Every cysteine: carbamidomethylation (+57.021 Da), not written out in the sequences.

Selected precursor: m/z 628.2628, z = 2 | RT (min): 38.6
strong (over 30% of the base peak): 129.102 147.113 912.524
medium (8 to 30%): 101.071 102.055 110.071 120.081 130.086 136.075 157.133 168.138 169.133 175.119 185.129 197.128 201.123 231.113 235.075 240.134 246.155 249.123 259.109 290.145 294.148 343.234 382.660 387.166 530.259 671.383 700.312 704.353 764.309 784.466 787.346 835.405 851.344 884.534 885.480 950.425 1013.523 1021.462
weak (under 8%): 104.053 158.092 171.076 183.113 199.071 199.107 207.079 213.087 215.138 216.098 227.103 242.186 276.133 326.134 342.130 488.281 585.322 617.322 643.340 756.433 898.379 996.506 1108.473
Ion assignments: y1 at 175.12, y2 at 246.16, y4 at 488.28, y5 at 617.32, y6 at 704.35, y7 at 835.41, y8 at 950.43, y9 at 1021.46, b2 at 235.08, y1-NH3 at 158.09, b2-CH4SO at 171.08, a2 at 207.08, Imm-E at 102.06, Imm-M at 104.05
Call: M[Oxidation]SADMSEIEAR (0.90)
Calculated monoisotopic mass: 1254.5220 Da | Mass error: -8.7 ppm | Bonds covered: 8 of 10 | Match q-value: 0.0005 | Organism: Homo sapiens | Neutral mass: 1254.511 Da | Order taken from the database: M1-S2, I8-E9

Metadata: The sample was sourced from Homo sapiens. Sample conditions: strain: VCaP; material: prostate cancer cell line. Proteins were digested with trypsin. Run on Q Exactive Plus, fragmented with HCD.